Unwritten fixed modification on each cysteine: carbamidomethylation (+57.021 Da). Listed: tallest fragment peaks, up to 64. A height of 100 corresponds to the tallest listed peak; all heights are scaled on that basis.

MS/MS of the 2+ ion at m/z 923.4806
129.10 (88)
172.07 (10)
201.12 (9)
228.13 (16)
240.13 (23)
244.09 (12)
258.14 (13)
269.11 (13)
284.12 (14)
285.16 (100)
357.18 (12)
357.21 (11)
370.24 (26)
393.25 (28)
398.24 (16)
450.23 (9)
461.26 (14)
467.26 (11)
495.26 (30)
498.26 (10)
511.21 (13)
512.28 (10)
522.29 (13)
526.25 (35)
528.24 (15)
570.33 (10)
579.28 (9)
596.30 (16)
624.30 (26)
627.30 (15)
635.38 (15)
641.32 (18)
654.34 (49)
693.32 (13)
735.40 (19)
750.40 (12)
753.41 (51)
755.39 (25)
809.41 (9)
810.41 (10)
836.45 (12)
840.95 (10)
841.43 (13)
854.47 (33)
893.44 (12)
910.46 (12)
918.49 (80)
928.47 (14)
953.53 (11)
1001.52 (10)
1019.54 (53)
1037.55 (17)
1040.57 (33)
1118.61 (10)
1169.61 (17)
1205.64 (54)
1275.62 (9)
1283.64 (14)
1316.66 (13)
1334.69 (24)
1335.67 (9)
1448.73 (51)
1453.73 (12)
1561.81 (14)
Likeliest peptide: IGNLNESVTPADLEKVF, secure
Molecular formula: C82H132N20O28; Theoretical neutral mass: 1844.9520 Da; Intensity explained: 63%; Bond coverage: 12 of 16; Neutral mass: 1844.947 Da; Residues the ladder does not order: I1-N3, P10-A11, K15-V16
Marked peaks: 393.25 (y3); 522.29 (y4); 635.38 (y5); 750.40 (y6); 918.49 (y8); 1019.54 (y9); 1118.61 (y10); 1205.64 (y11); 1334.69 (y12); 1448.73 (y13); 1561.81 (y14); 285.16 (b3); 398.24 (b4); 512.28 (b5); 641.32 (b6); 928.47 (b9); 1453.73 (b14); 840.95 (b16(2+)); 1001.52 (y9-H2O); 1316.66 (y12-H2O); 495.26 (b5-NH3); 624.30 (b6-NH3); 809.41 (b8-H2O); 810.41 (b8-NH3); 910.46 (b9-H2O); 370.24 (a4); 172.07 (GN internal); 201.12 (VT internal); 228.13 (NL internal); 240.13 (EK-H2O internal); 244.09 (NE internal); 258.14 (EK internal); 284.12 (PAD internal); 357.18 (LNE internal); 357.21 (EKV internal); 526.25 (PADLE internal); 654.34 (PADLEK internal)

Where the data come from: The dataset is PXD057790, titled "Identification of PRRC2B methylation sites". The specimen is from Homo sapiens. Conditions of this sample: strain: HEK 293T; extract: chymotrypsin digest. Digestion: chymotrypsin. Measured on Q Exactive (HCD).